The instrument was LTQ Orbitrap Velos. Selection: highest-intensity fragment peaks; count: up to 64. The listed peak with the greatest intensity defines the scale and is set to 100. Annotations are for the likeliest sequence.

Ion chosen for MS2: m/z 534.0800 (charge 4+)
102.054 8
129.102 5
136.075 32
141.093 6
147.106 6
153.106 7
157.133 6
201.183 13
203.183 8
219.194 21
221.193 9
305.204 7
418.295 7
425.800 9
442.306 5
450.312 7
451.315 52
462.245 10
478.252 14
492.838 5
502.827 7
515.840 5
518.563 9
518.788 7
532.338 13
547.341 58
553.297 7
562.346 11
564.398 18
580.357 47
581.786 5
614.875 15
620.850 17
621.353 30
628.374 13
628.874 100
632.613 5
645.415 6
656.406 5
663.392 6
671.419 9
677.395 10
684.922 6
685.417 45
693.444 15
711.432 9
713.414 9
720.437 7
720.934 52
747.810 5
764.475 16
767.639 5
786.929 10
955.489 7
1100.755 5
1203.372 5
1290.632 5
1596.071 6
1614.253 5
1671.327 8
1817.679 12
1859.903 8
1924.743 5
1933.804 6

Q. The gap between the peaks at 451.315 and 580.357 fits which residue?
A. Observed difference: 129.042. Matching residue: glutamate (E). Residue mass: 129.043.

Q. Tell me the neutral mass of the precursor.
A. 2132.291 Da; that is (m/z − 1.00728) times 4.

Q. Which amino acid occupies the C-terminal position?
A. K, that is, lysine.

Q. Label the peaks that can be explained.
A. 451.32 -> y1, 580.36 -> y2, 693.44 -> y3, 764.48 -> y4, 418.30 -> b1, 425.80 -> b2²⁺, 547.34 -> b5²⁺, 628.87 -> b6²⁺, 685.42 -> b7²⁺, 720.93 -> b8²⁺, 562.35 -> y2-H2O, 102.05 -> immonium E, 136.08 -> immonium Y

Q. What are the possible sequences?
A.
  (itraq8)-LK(itraq8)GGEYIALEK(itraq8), probability 0.99

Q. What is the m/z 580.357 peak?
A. m/z 580.357 represents y2, namely the last 2 residues (EK), charge 1+.